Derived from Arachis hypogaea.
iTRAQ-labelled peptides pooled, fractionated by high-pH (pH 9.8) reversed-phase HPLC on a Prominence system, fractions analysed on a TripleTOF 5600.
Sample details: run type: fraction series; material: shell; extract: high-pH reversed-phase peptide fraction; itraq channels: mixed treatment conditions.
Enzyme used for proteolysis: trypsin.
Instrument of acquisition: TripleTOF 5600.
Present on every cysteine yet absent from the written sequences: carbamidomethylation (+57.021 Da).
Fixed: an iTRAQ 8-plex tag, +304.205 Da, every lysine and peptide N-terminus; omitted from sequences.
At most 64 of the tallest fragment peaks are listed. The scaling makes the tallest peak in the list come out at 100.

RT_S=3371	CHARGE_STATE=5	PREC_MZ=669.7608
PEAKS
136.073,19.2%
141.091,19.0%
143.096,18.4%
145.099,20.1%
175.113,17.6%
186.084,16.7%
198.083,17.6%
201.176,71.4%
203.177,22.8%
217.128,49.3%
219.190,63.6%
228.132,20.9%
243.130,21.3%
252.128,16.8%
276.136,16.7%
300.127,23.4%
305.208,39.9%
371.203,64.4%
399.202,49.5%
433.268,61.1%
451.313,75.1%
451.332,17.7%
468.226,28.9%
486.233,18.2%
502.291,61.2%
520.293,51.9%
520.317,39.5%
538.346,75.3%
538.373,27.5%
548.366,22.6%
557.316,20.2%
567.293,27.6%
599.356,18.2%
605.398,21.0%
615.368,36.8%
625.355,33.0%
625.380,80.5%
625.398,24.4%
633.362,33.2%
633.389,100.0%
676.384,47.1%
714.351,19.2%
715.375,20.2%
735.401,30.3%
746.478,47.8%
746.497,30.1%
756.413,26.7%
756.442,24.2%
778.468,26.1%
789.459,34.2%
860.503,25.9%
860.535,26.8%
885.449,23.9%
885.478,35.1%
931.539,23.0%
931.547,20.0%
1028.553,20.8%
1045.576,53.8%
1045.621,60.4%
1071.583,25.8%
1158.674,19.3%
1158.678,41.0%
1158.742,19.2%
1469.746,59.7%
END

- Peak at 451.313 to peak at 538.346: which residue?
  Observed difference: 87.033. Matching residue: serine (S). Residue mass: 87.032.

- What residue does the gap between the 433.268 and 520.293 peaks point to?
  The gap comes to 87.025. The residue that fits is serine (S), residue mass 87.032.

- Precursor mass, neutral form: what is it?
  Result 3343.768 Da; calc: (m/z − 1.00728) × 5.

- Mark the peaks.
  y1: 451.313
y2: 538.346
y3: 625.380
y4: 756.413
y5: 885.478
y7: 1071.583
y11: 1469.746
b1: 433.268
b2: 520.293
b3: 633.389
b4: 746.478
b5: 860.503
b6: 931.547
b8: 1045.576
b9: 1158.678
b2-H2O: 502.291
b3-H2O: 615.368
b8-NH3: 1028.553
a3: 605.398
int. GGI: 228.132
int. NAGG: 300.127
int. PGPF: 399.202
int. PGPFS: 486.233

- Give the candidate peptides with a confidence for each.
  QSLINAGGIIEQSFLPGPFSVEMSSK
Est. probability: 0.99

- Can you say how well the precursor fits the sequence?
  theoretical_mz=669.7662; error=-8.1 ppm.

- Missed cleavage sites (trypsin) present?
  Count: 0.